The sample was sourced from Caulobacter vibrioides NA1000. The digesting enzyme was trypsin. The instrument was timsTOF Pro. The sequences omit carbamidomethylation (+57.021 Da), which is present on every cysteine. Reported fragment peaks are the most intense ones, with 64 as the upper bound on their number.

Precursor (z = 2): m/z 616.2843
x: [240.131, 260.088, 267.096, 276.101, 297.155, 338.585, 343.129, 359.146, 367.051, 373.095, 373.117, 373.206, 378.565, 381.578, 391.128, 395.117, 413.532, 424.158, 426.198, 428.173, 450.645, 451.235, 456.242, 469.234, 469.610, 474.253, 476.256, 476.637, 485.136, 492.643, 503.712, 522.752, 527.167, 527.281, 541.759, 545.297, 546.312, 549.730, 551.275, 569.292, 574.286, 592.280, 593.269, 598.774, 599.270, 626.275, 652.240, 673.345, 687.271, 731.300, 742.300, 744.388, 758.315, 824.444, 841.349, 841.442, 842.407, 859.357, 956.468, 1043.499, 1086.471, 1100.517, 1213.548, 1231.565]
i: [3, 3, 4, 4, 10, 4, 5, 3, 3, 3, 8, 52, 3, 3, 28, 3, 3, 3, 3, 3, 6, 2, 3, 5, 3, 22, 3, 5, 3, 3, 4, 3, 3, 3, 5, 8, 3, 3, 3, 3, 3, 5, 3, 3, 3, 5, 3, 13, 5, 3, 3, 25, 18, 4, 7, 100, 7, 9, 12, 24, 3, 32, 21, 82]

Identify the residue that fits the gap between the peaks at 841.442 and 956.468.
Taking the difference yields 115.026, in agreement with aspartate (D), residue mass 115.027.

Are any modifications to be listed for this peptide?
No, none.

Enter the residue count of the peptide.
It has 12 residues.

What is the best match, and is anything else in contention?
MGSDPAQATPEK
How sure: confident, 99%
Not ruled out: none

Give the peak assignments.
int. GSD 260.088
b3 276.101
int. PAQ 297.155
b4-H2O 373.117
y3 373.206
b4 391.128
y4-H2O 456.242
y4 474.253
y5-H2O 527.281
y11-H2O^2 541.759
y5 545.297
y6 673.345
b7 687.271
y7 744.388
b8 758.315
b9-H2O 841.349
y8 841.442
b9 859.357
y9 956.468
y10 1043.499
y11 1100.517
prec 1231.565

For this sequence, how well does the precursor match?
From the calculated m/z, 616.2848, an error of -0.8 ppm follows.

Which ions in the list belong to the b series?
b3, b4, b7, b8 and b9.

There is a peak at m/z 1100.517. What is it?
The ion at m/z 1100.517 is y11, corresponding to the last 11 residues (GSDPAQATPEK), charge 1+.